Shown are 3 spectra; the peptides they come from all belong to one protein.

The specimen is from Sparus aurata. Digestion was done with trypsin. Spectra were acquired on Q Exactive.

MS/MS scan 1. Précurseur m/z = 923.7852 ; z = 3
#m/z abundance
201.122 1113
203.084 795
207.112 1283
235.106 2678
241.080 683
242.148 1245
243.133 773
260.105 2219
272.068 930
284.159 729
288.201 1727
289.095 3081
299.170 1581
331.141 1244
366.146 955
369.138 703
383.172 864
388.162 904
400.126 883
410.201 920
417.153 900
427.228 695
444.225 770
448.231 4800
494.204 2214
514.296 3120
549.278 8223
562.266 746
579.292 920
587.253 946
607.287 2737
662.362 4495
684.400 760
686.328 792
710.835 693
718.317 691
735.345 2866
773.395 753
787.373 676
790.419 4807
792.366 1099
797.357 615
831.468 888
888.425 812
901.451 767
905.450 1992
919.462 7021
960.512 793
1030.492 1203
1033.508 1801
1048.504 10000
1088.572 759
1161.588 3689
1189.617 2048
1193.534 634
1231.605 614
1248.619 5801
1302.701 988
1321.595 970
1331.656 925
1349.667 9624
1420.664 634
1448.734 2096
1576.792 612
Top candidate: YAMQLQGLQC[Carbamidomethyl]QVTSLEEQLTC[Carbamidomethyl]LR [99%]
Assigned peaks: {"y2": 288.201, "y3": 448.231, "y4": 549.278, "y5": 662.362, "y6": 790.419, "y7": 919.462, "y8": 1048.504, "y9": 1161.588, "y10": 1248.619, "y11": 1349.667, "y12": 1448.734, "y13": 1576.792, "b2": 235.106, "b3": 366.146, "b4": 494.204, "b5": 607.287, "b6": 735.345, "b7": 792.366, "b8": 905.450, "b9": 1033.508, "b10": 1193.534, "b11": 1321.595, "b12": 1420.664, "y6-17": 773.395, "y7-18": 901.451, "y8-18": 1030.492, "y11-18": 1331.656, "b6-17": 718.317, "b8-17": 888.425, "a2": 207.112, "a5": 579.292, "int(VT)": 201.122, "int(AM)": 203.084, "int(QL)": 242.148, "int(LE)": 243.133, "int(MQ)": 260.105, "int(QC[Carbamidomethyl])": 289.095, "int(LQG)": 299.170, "int(AMQ)": 331.141, "int(C[Carbamidomethyl]QV)": 388.162, "int(QC[Carbamidomethyl]Q)": 417.153, "int(QLQG)": 427.228, "int(AMQL)": 444.225}

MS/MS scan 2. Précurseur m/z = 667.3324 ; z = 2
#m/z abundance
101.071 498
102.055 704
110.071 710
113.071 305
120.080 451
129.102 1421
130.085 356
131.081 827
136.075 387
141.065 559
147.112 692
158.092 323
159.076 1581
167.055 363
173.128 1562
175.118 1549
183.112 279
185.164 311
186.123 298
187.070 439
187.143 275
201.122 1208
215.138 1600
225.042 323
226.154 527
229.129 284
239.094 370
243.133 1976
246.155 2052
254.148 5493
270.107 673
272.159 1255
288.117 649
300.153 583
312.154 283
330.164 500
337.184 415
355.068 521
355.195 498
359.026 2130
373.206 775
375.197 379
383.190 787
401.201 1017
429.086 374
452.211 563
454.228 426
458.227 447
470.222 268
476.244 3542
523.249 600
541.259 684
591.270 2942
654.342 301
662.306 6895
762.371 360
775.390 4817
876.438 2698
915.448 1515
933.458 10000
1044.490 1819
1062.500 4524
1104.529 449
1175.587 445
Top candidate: ASLEGTLADTEAR [99%]
Assigned peaks: {"y1": 175.118, "y2": 246.155, "y3": 375.197, "y4": 476.244, "y5": 591.270, "y6": 662.306, "y7": 775.390, "y8": 876.438, "y9": 933.458, "y10": 1062.500, "y11": 1175.587, "b2": 159.076, "b3": 272.159, "b4": 401.201, "b5": 458.227, "y1-17": 158.092, "y2-17": 229.129, "y9-18": 915.448, "y10-18": 1044.490, "b2-18": 141.065, "b3-18": 254.148, "b4-18": 383.190, "b6-18": 541.259, "b7-18": 654.342, "a2": 131.081, "a4": 373.206, "int(SL-28)": 173.128, "int(SL-18)": 183.112, "int(EG)": 187.070, "int(TL-28)": 187.143, "int(SL)": 201.122, "int(TL)": 215.138, "int(LE)": 243.133, "int(EGT-18)": 270.107, "int(EGT)": 288.117, "int(LEG)": 300.153, "int(SLE-18)": 312.154, "int(SLE)": 330.164, "imm E": 102.055}

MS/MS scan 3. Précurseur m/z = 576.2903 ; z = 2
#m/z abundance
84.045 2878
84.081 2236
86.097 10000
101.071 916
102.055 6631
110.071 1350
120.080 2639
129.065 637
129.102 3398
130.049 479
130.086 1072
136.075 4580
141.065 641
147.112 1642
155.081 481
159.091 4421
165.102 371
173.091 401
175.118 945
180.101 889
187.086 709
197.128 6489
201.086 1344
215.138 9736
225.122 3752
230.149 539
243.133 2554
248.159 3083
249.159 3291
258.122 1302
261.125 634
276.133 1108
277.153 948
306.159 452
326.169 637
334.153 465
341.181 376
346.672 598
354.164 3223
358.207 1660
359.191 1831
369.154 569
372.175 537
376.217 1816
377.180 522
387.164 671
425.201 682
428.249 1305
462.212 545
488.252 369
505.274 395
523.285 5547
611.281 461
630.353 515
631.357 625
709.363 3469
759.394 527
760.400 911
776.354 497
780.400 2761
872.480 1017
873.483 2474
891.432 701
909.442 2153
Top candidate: ELEAWFQTK [99%]
Assigned peaks: {"y1": 147.112, "y2": 248.159, "y3": 376.217, "y4": 523.285, "y5": 709.363, "y6": 780.400, "y7": 909.442, "b2": 243.133, "b3": 372.175, "b6": 776.354, "y1-18": 129.102, "y1-17": 130.086, "y2-18": 230.149, "y3-18": 358.207, "y3-17": 359.191, "y4-18": 505.274, "y5-17(2+)": 346.672, "y7-18": 891.432, "b2-18": 225.122, "b3-18": 354.164, "b4-18": 425.201, "b5-18": 611.281, "a1": 102.055, "a2": 215.138, "int(EA-28)": 173.091, "int(EA)": 201.086, "int(AW)": 258.122, "int(FQ)": 276.133, "int(WF-28)": 306.159, "int(WF)": 334.153, "int(EAW-18)": 369.154, "int(FQT)": 377.180, "int(EAW)": 387.164, "int(WFQ)": 462.212, "imm E-18": 84.045, "imm K-17": 84.081, "imm L/I": 86.097, "imm Q": 101.071, "imm F": 120.080, "imm W": 159.091}

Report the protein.
Keratin 15 (krt94, A0A671TYG0).

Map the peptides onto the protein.
ELEAWFQTK (300-308), ASLEGTLADTEAR (352-364), YAMQLQGLQCQVTSLEEQLTCLR (365-387).

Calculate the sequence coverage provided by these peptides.
45 of 457 amino acid residues (10%).